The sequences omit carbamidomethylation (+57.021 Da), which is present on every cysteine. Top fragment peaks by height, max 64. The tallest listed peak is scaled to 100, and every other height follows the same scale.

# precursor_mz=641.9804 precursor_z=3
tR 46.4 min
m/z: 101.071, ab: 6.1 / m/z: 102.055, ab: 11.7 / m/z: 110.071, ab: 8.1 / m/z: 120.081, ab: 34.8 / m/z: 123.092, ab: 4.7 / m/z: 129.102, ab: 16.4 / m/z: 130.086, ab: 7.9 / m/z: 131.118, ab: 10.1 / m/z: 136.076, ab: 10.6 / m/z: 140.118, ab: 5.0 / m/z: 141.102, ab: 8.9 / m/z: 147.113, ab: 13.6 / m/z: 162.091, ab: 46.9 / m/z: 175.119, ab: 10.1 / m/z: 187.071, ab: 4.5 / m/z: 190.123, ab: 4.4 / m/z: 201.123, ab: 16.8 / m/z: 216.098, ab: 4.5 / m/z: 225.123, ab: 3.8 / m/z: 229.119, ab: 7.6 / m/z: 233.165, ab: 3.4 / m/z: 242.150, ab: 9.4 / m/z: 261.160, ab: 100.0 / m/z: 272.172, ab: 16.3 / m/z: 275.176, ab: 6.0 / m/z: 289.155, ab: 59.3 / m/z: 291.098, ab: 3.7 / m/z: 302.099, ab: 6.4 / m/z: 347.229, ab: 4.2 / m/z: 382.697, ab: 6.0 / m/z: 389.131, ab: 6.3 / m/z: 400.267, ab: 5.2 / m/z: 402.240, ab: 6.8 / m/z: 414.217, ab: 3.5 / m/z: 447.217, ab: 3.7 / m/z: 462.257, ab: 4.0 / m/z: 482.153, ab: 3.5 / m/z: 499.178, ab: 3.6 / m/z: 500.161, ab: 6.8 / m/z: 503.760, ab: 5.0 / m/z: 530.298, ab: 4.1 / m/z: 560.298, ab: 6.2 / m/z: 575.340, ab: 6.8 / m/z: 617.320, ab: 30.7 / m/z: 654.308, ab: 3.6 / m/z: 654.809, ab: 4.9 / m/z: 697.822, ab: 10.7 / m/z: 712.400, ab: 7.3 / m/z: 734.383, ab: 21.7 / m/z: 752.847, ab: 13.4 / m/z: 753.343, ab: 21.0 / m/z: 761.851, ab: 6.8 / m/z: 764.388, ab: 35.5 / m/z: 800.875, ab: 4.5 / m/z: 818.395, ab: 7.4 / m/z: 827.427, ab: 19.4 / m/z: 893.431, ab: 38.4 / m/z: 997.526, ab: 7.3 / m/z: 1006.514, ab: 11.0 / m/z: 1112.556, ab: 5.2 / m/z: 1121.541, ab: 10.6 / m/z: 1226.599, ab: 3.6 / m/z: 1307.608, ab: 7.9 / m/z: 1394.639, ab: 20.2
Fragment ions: 175.119 -> y1, 272.172 -> y2, 400.267 -> y3, 560.298 -> y4, 764.388 -> y6, 382.697 -> y6 2+, 893.431 -> y7, 447.217 -> y7 2+, 1006.514 -> y8, 503.760 -> y8 2+, 1121.541 -> y9, 654.308 -> y11 2+, 1394.639 -> y12, 697.822 -> y12 2+, 761.851 -> y13 2+, 818.395 -> y14 2+, 289.155 -> b2, 402.240 -> b3, 530.298 -> b4, 1307.608 -> b11, 752.847 -> y13-H2O 2+, 753.343 -> y13-NH3 2+, 261.160 -> a2, 187.071 -> internal GE, 201.123 -> internal DI-CO, 216.098 -> internal QS, 229.119 -> internal DI, 242.150 -> internal IQ, 302.099 -> internal GED, 389.131 -> internal SGED, 101.071 -> immonium Q, 102.055 -> immonium E, 120.081 -> immonium F, 136.076 -> immonium Y, 654.809 -> y11 2+ 13C
Possible identities: {"[Delta:H(2)C(2)]-VYIQSGEDIEFGCKPR": "probable, 85%"}
Calculated mass: 1922.9196 Da
Precursor error: -0.1 ppm
Share of listed intensity explained: 66%
Bonds covered: 13 of 15
From protein: Complement factor H-related 1 (Cfhr1, Q61406)
Organism: Mus musculus
Precursor neutral mass: 1922.919 Da

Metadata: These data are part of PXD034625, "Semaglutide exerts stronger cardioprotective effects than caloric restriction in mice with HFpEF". Organism of origin: Mus musculus. Sample conditions: material: blood plasma. The sample was digested using trypsin. The technique used to fragment the peptides was HCD.